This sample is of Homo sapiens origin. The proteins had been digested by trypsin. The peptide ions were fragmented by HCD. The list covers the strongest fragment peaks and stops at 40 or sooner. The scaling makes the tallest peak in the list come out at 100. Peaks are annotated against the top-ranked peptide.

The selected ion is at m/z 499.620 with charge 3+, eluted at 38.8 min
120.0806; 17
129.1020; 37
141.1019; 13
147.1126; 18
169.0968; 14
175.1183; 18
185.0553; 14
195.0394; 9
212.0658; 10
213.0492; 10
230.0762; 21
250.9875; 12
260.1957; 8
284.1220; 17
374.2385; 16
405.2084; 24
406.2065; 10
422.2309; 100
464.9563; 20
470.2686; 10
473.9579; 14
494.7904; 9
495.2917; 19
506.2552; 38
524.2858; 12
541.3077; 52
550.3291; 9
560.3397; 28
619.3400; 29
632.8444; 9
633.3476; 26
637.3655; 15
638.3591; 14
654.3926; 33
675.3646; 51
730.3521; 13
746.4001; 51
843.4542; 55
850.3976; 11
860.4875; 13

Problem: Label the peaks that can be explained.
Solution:
m/z 147.1126: y1
m/z 260.1957: y2
m/z 374.2385: y3
m/z 560.3397: y5
m/z 675.3646: y6
m/z 746.4001: y7
m/z 843.4542: y8
m/z 422.2309: y8^2+
m/z 470.2686: b4
m/z 541.3077: b5
m/z 654.3926: b6
m/z 129.1020: y1-H2O
m/z 212.0658: b2-NH3
m/z 524.2858: b5-NH3
m/z 637.3655: b6-NH3
m/z 141.1019: int PA-CO
m/z 169.0968: int PA
m/z 284.1220: int PAD

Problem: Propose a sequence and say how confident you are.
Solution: NNKLALPADSVNIK
Estimated probability: 0.99